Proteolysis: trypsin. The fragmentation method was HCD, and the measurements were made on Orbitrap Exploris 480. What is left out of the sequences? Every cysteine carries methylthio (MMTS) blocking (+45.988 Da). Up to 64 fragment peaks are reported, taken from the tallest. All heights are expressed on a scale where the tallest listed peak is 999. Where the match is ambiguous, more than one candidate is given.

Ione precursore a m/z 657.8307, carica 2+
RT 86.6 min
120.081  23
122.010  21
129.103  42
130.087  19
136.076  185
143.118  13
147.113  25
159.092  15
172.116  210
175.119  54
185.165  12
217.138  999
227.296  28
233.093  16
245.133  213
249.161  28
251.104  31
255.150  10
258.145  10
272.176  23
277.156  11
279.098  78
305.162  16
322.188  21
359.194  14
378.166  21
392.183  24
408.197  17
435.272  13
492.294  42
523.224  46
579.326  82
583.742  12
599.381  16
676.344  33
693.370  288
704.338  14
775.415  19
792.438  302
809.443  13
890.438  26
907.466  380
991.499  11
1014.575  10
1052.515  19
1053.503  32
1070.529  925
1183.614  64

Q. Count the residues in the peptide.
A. 11 amino acid residues.

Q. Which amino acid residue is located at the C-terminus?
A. Residue: arginine (R).

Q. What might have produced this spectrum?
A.
#1 MIYDVNSGLFR (near certain, 99%)

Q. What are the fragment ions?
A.
m/z 175.119: y1
m/z 322.188: y2
m/z 435.272: y3
m/z 492.294: y4
m/z 579.326: y5
m/z 693.370: y6
m/z 792.438: y7
m/z 907.466: y8
m/z 1070.529: y9
m/z 1183.614: y10
m/z 245.133: b2
m/z 408.197: b3
m/z 523.224: b4
m/z 305.162: y2-17
m/z 676.344: y6-17
m/z 775.415: y7-17
m/z 890.438: y8-17
m/z 1052.515: y9-18
m/z 1053.503: y9-17
m/z 217.138: a2
m/z 249.161: internal-IY-28
m/z 251.104: internal-YD-28
m/z 258.145: internal-SGL
m/z 277.156: internal-IY
m/z 279.098: internal-YD
m/z 378.166: internal-YDV
m/z 392.183: internal-IYD
m/z 120.081: Imm-F
m/z 136.076: Imm-Y

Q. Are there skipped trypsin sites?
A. Missed cleavages: none.

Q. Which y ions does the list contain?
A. y1, y2, y3, y4, y5, y6, y7, y8, y9 and y10.

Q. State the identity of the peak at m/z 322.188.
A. m/z 322.188: y2, the last 2 residues (FR), charge 1+.